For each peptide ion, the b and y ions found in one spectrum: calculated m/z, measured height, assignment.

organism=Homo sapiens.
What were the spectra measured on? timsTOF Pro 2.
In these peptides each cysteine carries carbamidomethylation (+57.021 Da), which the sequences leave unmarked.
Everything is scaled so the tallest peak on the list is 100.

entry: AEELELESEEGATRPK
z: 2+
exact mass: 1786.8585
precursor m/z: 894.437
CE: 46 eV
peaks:
    Peak: 244.1656, Intensity: 44 [y2]
    Peak: 501.3144, Intensity: 33 [y4]
    Peak: 572.2562, Intensity: 29 [b5]
    Peak: 572.3515, Intensity: 49 [y5]
    Peak: 629.3729, Intensity: 56 [y6]
    Peak: 685.3403, Intensity: 100 [b6]
    Peak: 758.4155, Intensity: 73 [y7]
    Peak: 814.3829, Intensity: 34 [b7]
    Peak: 887.4581, Intensity: 35 [y8]
    Peak: 974.4902, Intensity: 69 [y9]
    Peak: 1103.5327, Intensity: 30 [y10]
    Peak: 1159.5001, Intensity: 32 [b10]
    Peak: 1216.6168, Intensity: 65 [y11]
    Peak: 1345.6594, Intensity: 43 [y12]
END

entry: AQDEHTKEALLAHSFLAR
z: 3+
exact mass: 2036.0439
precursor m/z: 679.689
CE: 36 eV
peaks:
    Peak: 315.1299, Intensity: 78 [b3]
    Peak: 457.7640, Intensity: 100 [y8++]
    Peak: 593.3406, Intensity: 90 [y5]
    Peak: 614.3458, Intensity: 57 [y11++]
    Peak: 678.3933, Intensity: 41 [y12++]
    Peak: 728.9172, Intensity: 73 [y13++]
    Peak: 730.3995, Intensity: 63 [y6]
    Peak: 801.4366, Intensity: 45 [y7]
    Peak: 1123.5378, Intensity: 24 [b10]
    Peak: 1307.6591, Intensity: 57 [b12]
END

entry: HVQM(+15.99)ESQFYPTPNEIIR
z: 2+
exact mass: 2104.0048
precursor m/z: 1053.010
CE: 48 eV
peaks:
    Peak: 512.2286, Intensity: 56 [b4]
    Peak: 641.2712, Intensity: 46 [b5]
    Peak: 741.4254, Intensity: 45 [y6]
    Peak: 842.4730, Intensity: 66 [y7]
    Peak: 939.5258, Intensity: 63 [y8]
    Peak: 1003.4302, Intensity: 100 [b8]
    Peak: 1102.5891, Intensity: 54 [y9]
    Peak: 1166.4935, Intensity: 10 [b9]
    Peak: 1249.6576, Intensity: 75 [y10]
    Peak: 1464.7482, Intensity: 46 [y12]
END

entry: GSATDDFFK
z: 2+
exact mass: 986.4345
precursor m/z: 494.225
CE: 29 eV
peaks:
    Peak: 294.1812, Intensity: 84 [y2]
    Peak: 317.1456, Intensity: 75 [b4]
    Peak: 441.2496, Intensity: 84 [y3]
    Peak: 556.2766, Intensity: 100 [y4]
    Peak: 671.3035, Intensity: 88 [y5]
    Peak: 772.3512, Intensity: 74 [y6]
    Peak: 841.3363, Intensity: 44 [b8]
    Peak: 843.3883, Intensity: 36 [y7]
END

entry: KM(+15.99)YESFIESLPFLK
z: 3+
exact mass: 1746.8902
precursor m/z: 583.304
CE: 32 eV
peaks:
    Peak: 504.3181, Intensity: 38 [y4]
    Peak: 568.2436, Intensity: 25 [b4]
    Peak: 617.4021, Intensity: 53 [y5]
    Peak: 655.2756, Intensity: 56 [b5]
    Peak: 704.4341, Intensity: 42 [y6]
    Peak: 802.3440, Intensity: 100 [b6]
    Peak: 833.4767, Intensity: 52 [y7]
    Peak: 915.4280, Intensity: 49 [b7]
    Peak: 946.5608, Intensity: 14 [y8]
    Peak: 1044.4707, Intensity: 17 [b8]
END

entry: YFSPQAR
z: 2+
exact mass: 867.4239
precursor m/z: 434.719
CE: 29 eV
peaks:
    Peak: 311.1390, Intensity: 56 [b2]
    Peak: 374.2146, Intensity: 24 [y3]
    Peak: 471.2674, Intensity: 100 [y4]
    Peak: 558.2994, Intensity: 86 [y5]
    Peak: 705.3679, Intensity: 78 [y6]
END

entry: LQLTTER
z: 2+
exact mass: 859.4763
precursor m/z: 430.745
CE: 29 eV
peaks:
    Peak: 242.1499, Intensity: 54 [b2]
    Peak: 304.1616, Intensity: 27 [y2]
    Peak: 405.2092, Intensity: 22 [y3]
    Peak: 506.2569, Intensity: 100 [y4]
    Peak: 619.3409, Intensity: 70 [y5]
    Peak: 747.3995, Intensity: 39 [y6]
END